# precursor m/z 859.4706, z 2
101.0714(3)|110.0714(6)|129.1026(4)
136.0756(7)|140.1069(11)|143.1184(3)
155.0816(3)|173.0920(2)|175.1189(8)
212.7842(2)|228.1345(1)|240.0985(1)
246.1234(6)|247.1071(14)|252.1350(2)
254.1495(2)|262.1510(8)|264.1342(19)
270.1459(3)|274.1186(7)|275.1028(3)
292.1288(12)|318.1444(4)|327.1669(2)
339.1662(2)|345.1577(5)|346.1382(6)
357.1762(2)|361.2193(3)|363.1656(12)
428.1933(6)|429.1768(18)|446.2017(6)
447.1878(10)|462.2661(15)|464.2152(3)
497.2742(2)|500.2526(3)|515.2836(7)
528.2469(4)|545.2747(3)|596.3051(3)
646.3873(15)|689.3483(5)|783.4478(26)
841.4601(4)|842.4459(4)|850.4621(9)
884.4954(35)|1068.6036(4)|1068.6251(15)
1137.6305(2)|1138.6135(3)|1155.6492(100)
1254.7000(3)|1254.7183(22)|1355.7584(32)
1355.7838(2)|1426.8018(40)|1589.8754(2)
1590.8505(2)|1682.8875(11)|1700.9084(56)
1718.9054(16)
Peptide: QYATVSK[+56.0262]THK[+56.0262]TVSR, 90%
Elemental formula: C75H124N22O24
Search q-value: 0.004
Precursor neutral mass: 1716.927 Da
Stretches of unproven order: none
Matched peaks: a1 at 101.0714; imm H at 110.0714; imm Y at 136.0756; AT-H2O internal at 155.0816; AT internal at 173.0920; y1 at 175.1189; y2 at 262.1510; a2 at 264.1342; b2-H2O at 274.1186; b2-NH3 at 275.1028; b2 at 292.1288; b3-H2O at 345.1577; b3-NH3 at 346.1382; y3 at 361.2193; b3 at 363.1656; b4-H2O at 446.2017; b4-NH3 at 447.1878; y4 at 462.2661; b4 at 464.2152; b5-H2O at 545.2747; y5 at 646.3873; y6 at 783.4478; precursor-H2O(2+) at 850.4621; y7 at 884.4954; y8 at 1068.6251; y9-H2O at 1137.6305; y9-NH3 at 1138.6135; y9 at 1155.6492; y10 at 1254.7183; y11 at 1355.7584; y12 at 1426.8018; y13 at 1589.8754

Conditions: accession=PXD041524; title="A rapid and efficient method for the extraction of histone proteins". The sample was prepared from Saccharomyces cerevisiae. The proteins underwent trypsin digestion. Source instrument: Q Exactive HF.